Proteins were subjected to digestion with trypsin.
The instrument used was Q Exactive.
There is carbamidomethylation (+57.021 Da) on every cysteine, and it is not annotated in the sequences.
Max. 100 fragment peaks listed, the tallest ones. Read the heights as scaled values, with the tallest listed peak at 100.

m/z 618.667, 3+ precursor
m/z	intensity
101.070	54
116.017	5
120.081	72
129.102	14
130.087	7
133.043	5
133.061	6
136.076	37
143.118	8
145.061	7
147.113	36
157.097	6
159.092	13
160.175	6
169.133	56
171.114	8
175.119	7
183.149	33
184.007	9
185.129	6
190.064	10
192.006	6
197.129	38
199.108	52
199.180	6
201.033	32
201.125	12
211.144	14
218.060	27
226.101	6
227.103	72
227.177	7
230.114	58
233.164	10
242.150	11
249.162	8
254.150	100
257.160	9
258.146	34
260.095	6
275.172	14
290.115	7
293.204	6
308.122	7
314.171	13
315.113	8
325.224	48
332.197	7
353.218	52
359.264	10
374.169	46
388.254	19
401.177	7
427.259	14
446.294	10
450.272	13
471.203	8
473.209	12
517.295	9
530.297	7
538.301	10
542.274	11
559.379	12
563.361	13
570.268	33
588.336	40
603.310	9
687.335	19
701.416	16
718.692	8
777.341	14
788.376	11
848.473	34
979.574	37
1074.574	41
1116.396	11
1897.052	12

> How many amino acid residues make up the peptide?
Residues: 17.

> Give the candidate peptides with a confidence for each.
1. GCPVGVPIPEFIAEIQK, 0.99

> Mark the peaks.
y1 at 147.113; y2 at 275.172; y3 at 388.254; y4 at 517.295; y5 at 588.336; y6 at 701.416; y7 at 848.473; y9 at 1074.574; b2 at 218.060; b3 at 315.113; b5 at 471.203; b6 at 570.268; y1-18 at 129.102; y1-17 at 130.087; y2-18 at 257.160; y2-17 at 258.146; a2 at 190.064; a6 at 542.274; internal-PVG at 254.150; internal-IAE at 314.171; internal-FIA at 332.197; internal-PVGV at 353.218; internal-PEF at 374.169; internal-PVGVP at 450.272; internal-PEFIAE at 687.335; imm. Q at 101.070; imm. F at 120.081; imm. C(cam) at 133.043
Likely also present: SGIGSYILSLVK (2+), giving b2 at 145.061; y3 at 359.264; y4 at 446.294; y5 at 559.379; y9 at 979.574